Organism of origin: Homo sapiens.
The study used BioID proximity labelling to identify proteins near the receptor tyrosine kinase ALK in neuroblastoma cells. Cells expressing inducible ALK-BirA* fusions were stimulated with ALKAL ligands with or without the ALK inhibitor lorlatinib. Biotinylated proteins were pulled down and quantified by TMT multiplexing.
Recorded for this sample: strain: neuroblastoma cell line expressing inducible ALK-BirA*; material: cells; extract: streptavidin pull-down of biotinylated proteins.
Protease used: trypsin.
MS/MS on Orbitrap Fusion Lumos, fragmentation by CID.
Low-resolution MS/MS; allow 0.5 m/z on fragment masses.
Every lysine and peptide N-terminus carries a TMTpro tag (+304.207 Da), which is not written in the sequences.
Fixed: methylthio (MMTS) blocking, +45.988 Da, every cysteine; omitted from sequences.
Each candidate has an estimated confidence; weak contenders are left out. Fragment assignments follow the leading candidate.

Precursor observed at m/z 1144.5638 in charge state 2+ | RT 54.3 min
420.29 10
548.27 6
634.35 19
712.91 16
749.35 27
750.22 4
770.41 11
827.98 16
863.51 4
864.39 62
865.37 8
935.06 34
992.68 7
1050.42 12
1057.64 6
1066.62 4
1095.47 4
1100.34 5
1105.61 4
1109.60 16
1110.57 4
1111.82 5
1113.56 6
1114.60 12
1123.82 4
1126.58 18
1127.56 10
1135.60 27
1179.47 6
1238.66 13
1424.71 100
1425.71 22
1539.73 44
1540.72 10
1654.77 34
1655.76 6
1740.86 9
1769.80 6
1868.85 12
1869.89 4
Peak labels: 1424.71 = y9 | 864.39 = b5 | 1539.73 = y10 | 1654.77 = y11 | 935.06 = y13²⁺ | 1135.60 = prec-H2O²⁺ | 749.35 = b4 | 1425.71 = y9 M+1 | 634.35 = b3 | 1109.60 = y6 | 827.98 = y11²⁺ | 712.91 = y9²⁺ | 1238.66 = y7 | 1050.42 = b7 | 1868.85 = y13 | 770.41 = y10²⁺ | 1540.72 = y10 M+1 | 420.29 = b1 | 1740.86 = b10 | 865.37 = b5 M+1 | 1179.47 = b8 | 548.27 = y4 | 1057.64 = b13²⁺ | 1655.76 = y11 M+1 | 1769.80 = y12 | 1110.57 = y6 M+1 | 750.22 = b4 M+1 | 1869.89 = y13 M+1
Possible peptides:
1. DVDDDGEEKELMER | 99%
PTMs: only the fixed ones | Chemical formula: C82[13C]14H156N20[15N]4O37S | Backbone bonds with an ion: 9 of 13 | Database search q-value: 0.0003 | Order not shown by the fragments: G6-E7, K9-E10, L11-E13